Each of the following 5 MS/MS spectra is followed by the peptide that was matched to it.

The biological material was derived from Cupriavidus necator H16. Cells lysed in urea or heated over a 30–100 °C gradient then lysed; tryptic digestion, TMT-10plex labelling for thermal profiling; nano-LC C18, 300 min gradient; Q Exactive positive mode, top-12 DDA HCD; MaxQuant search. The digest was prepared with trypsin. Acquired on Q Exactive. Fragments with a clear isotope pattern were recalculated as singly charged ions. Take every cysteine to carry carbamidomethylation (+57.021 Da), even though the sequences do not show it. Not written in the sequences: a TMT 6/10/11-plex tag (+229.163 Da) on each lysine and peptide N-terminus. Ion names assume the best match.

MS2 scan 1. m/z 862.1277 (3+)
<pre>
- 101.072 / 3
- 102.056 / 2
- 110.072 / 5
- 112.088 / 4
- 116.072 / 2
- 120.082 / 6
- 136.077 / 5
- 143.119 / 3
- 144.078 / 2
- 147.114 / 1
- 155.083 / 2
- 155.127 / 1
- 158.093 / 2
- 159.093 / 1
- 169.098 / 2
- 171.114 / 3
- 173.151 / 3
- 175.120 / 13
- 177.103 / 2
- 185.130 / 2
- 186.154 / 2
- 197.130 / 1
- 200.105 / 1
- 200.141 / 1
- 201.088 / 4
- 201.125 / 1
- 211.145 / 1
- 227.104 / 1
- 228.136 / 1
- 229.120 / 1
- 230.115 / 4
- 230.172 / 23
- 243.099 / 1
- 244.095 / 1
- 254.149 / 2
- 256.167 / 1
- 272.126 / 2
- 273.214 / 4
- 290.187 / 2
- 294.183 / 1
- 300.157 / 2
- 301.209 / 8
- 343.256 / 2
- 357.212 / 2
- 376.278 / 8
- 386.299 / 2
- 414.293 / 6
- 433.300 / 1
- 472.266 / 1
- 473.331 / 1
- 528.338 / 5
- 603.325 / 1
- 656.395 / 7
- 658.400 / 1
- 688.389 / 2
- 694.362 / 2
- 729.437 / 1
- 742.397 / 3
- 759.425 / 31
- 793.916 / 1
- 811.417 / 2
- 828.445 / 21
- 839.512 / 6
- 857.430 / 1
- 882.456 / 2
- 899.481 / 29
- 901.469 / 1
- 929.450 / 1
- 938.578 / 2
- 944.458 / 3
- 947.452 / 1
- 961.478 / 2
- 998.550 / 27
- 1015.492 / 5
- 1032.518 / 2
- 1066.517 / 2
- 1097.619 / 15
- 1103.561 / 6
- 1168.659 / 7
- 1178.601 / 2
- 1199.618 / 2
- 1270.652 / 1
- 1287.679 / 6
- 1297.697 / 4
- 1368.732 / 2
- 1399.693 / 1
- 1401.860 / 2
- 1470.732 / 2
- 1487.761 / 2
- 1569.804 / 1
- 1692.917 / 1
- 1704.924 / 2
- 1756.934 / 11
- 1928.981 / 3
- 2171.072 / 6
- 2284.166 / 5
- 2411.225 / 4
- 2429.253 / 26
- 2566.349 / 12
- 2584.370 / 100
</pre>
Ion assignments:
2584.370 → parent
759.425 → y7
899.481 → b7
998.550 → b8
230.172 → tag ion
828.445 → b6
1097.619 → b9
175.120 → y1
1756.934 → y18
301.209 → b1
656.395 → b4
1168.659 → b10
1103.561 → y11
2171.072 → y22
414.293 → b2
1287.679 → y13
2284.166 → y23
528.338 → b3
1015.492 → y10-17
273.214 → a1
201.088 → int AE
112.088 → Imm-R-17
1297.697 → b11
230.115 → int AAS
171.114 → int AV
101.072 → Imm-Q
944.458 → y9-17
742.397 → y7-17
143.119 → int AV-28
1928.981 → y20
961.478 → y9
300.157 → int VAE
1470.732 → y15-17
811.417 → b6-17
1199.618 → y12-17
688.389 → y6
386.299 → a2
1487.761 → y15
1368.732 → b12
272.126 → int AEA
1032.518 → y10
158.093 → y1-17
185.130 → int AL
102.056 → Imm-E
882.456 → b7-17
1399.693 → y14-17
200.141 → int LN-28
228.136 → int LN
1692.917 → b16-18
200.105 → int AQ
256.167 → int ALA
1270.652 → y13-17
857.430 → y8-17
1569.804 → y16-17
793.916 → y16^2+
472.266 → y4-17
244.095 → int GDA
Ranked matches:
1. ALNQGDAVVAEALAASDAAQASRR, very strong
Modified residues: only the fixed ones
Explained intensity: 76%
Source protein: 5-methyltetrahydropteroyltriglutamate--homocysteine methyltransferase (metE, Q0K0V6)
Protein positions: 360-383

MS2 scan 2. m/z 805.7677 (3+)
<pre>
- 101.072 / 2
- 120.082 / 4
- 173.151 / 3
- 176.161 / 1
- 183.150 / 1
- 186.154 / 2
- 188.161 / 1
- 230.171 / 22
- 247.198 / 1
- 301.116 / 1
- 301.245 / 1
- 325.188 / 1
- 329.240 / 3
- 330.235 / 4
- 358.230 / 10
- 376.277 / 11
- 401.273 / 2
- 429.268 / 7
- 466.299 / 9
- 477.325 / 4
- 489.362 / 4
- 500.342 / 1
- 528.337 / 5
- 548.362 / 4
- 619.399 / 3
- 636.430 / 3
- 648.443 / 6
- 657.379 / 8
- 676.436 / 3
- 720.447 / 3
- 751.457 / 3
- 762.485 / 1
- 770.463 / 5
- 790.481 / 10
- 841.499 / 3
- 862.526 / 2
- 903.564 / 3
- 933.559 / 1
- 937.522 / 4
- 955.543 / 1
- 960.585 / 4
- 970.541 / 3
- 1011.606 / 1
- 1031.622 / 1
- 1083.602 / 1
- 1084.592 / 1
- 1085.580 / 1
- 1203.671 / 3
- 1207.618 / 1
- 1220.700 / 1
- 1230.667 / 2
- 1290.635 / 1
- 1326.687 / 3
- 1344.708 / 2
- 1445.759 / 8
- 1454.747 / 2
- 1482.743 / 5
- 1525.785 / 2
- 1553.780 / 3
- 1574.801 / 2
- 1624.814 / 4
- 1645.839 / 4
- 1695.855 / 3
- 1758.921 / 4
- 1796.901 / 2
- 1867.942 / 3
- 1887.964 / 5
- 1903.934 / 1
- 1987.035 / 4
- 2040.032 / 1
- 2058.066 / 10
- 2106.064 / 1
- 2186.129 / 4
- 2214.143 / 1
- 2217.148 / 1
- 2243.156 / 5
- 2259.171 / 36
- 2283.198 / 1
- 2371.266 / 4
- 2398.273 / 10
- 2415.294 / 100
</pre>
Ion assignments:
230.171 → tag ion
376.277 → y1
790.481 → b5
466.299 → b2
648.443 → a4
960.585 → b7
120.082 → Imm-F
937.522 → y6
489.362 → y2
676.436 → b4
636.430 → y3
1203.671 → b10
903.564 → b6
619.399 → y3-17
751.457 → y4
329.240 → b1
101.072 → Imm-Q
2040.032 → b17
1084.592 → y7
1031.622 → b8
301.245 → a1
762.485 → a5
Ranked matches:
1. VHPINIGAGDQFGEDFLK, strong
Modified residues: only the fixed ones
Explained intensity: 25%
Source protein: Glutathione S-transferase (H16_A1090, Q0KCP0)
Protein positions: 28-45

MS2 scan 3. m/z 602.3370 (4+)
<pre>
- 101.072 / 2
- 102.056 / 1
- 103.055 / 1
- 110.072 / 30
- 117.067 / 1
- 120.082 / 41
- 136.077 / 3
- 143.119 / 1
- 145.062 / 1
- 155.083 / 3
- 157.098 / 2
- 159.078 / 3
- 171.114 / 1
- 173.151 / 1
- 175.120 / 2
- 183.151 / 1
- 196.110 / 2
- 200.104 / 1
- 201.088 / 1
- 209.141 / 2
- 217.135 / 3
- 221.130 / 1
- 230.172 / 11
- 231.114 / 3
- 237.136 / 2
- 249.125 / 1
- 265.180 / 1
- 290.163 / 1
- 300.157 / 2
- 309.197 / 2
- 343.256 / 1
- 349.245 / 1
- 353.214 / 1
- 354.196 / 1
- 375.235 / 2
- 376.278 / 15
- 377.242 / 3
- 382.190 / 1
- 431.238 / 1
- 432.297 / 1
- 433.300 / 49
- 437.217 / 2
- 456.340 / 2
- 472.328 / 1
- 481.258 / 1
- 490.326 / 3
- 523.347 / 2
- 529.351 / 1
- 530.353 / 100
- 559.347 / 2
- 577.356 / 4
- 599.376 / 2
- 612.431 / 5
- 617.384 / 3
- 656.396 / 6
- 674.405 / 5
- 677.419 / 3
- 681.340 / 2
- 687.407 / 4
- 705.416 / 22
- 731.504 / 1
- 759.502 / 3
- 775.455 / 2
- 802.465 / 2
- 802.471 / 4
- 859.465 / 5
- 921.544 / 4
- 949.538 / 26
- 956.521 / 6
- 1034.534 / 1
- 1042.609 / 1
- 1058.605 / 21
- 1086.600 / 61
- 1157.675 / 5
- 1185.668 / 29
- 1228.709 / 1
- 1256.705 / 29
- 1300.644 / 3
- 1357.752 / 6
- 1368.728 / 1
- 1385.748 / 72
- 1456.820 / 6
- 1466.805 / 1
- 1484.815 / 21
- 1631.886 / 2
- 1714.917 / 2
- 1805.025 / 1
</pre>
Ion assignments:
530.353 → y3
1385.748 → b10
1086.600 → b7
433.300 → y2
120.082 → Imm-F
110.072 → Imm-H
1256.705 → b9
1185.668 → b8
949.538 → b6
705.416 → b4
1058.605 → a7
1484.815 → b11
376.278 → y1
230.172 → tag ion
1456.820 → a11
1357.752 → a10
656.396 → y5-18
1157.675 → a8
674.405 → y5
577.356 → b3
687.407 → b4-18
921.544 → a6
490.326 → b2
231.114 → int FT-18
377.242 → b1
159.078 → int TG
677.419 → a4
155.083 → int PG
617.384 → y4
237.136 → int HV
1631.886 → b12
209.141 → int HV-28
681.340 → int PFHVAE
437.217 → int HVAE
300.157 → int VAE
599.376 → y4-18
802.465 → b5
775.455 → y6
559.347 → b3-18
1714.917 → b13-18
309.197 → y4^2+
101.072 → Imm-Q
1466.805 → b11-18
145.062 → int GS
382.190 → int PFH
1368.728 → b10-17
102.056 → Imm-E
249.125 → int FT
481.258 → int PFHV
349.245 → a1
221.130 → int FT-28
171.114 → int VA
117.067 → int GS-28
1228.709 → a9
143.119 → int VA-28
201.088 → int AE
Ranked matches:
1. FLSQPFHVAEVFTGSPGK, very strong
Modified residues: only the fixed ones
Explained intensity: 91%
Source protein: ATP synthase subunit beta (atpD, Q0K5M7)
Protein positions: 406-423

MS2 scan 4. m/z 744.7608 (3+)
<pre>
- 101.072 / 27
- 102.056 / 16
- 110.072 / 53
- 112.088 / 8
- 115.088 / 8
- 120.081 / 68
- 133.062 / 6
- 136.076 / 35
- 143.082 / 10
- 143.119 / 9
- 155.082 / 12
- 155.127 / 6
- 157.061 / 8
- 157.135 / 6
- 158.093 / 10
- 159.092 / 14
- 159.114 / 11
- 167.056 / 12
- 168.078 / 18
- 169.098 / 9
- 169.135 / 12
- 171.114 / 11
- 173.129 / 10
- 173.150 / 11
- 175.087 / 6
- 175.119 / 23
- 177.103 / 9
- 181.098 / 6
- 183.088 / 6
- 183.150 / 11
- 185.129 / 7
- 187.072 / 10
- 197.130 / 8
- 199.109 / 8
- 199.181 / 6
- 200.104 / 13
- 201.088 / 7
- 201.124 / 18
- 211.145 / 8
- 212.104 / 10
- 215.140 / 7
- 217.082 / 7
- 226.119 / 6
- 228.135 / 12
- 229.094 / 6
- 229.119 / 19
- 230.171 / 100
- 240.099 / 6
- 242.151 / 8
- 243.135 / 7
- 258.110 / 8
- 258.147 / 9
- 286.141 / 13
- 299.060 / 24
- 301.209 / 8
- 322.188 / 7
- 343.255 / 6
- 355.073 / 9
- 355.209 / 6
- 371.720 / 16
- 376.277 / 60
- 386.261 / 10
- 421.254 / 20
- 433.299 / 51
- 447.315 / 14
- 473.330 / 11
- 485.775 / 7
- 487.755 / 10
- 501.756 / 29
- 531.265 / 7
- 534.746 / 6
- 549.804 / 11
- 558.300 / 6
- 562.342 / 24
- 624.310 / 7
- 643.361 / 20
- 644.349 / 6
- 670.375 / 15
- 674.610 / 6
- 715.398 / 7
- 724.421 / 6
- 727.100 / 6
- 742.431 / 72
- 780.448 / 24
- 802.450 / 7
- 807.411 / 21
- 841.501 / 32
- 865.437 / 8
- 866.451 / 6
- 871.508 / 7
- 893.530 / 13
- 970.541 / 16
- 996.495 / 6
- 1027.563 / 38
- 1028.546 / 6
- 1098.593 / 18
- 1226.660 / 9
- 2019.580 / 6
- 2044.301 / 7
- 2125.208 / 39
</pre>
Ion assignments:
230.171 → tag ion
742.431 → b5
120.081 → Imm-F
376.277 → y1
433.299 → y2
1027.563 → b8
841.501 → b6
101.072 → Imm-Q
780.448 → y5
562.342 → y3
643.361 → b4
1098.593 → b9
102.056 → Imm-E
970.541 → b7
893.530 → y6
286.141 → int VEG
386.261 → b2
1226.660 → b10
258.110 → int EGA
724.421 → b5-18
355.209 → y4^2+
240.099 → int EGA-18
Ranked matches:
1. VGEQVVEGAQLLAFEGK, very strong
Modified residues: only the fixed ones
Explained intensity: 42%
Source protein: Acetyl/propionyl/methylcrotonyl-CoA carboxylase subunit alpha (accC1, Q0KF85)
Protein positions: 656-672

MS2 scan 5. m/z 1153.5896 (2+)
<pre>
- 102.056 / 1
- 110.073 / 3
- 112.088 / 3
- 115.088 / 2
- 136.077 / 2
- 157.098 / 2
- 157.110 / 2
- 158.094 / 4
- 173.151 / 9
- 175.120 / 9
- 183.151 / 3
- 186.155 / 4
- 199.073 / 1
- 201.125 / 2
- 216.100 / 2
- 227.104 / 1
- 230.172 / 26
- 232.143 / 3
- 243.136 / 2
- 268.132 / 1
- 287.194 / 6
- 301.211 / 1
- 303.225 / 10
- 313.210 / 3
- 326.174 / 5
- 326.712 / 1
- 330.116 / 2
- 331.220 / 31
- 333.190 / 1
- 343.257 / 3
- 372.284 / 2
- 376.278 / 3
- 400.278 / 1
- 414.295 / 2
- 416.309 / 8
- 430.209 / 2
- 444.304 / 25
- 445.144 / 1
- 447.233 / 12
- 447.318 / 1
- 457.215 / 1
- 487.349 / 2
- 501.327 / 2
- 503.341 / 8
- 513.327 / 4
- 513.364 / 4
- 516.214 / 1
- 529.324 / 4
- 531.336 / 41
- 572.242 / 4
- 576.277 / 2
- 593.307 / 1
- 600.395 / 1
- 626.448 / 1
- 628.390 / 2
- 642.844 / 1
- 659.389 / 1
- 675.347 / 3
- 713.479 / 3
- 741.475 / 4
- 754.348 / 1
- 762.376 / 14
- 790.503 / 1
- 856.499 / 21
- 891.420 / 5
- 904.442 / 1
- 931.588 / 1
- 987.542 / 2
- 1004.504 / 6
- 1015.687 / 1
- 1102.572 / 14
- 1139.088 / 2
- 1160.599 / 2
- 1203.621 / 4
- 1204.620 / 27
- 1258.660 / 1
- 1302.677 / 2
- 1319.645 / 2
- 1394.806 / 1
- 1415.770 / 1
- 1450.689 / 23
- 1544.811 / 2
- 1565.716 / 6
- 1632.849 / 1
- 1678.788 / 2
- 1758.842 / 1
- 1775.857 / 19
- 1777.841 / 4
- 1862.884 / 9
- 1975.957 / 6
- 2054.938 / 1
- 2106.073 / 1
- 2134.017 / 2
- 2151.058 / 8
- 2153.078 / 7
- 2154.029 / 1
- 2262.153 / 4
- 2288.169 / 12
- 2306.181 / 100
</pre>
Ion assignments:
2306.181 → parent
531.336 → b3
331.220 → b1
1204.620 → y11
230.172 → tag ion
444.304 → b2
1450.689 → y13
856.499 → b6
1775.857 → y16
762.376 → y7
1102.572 → b8
447.233 → y4
303.225 → a1
1862.884 → y17
175.120 → y1
416.309 → a2
503.341 → a3
1004.504 → y9
1565.716 → y14
1975.957 → y18
891.420 → y8
326.174 → int PLD
1203.621 → b9
513.327 → b3-18
741.475 → b5
158.094 → y1-17
572.242 → int PLDMD
713.479 → a5
232.143 → y2
112.088 → Imm-R-17
675.347 → y6
1302.677 → b10
987.542 → b7
430.209 → y4-17
628.390 → b4
1319.645 → y12
1544.811 → b12
216.100 → int NT
1678.788 → y15
576.277 → y5
157.110 → y1-18
243.136 → int LE
201.125 → int LS
1758.842 → y16-17
333.190 → y3
1415.770 → b11
457.215 → int PLDM
600.395 → a4
102.056 → Imm-E
Ranked matches:
1. TLSPLDMDTVLESVENTGR, very strong
Modified residues: only the fixed ones
Explained intensity: 79%
Source protein: Acetoin:2,6-dichlorophenolindophenol oxidoreductase subunit beta (acoB, P27746)
Protein positions: 247-265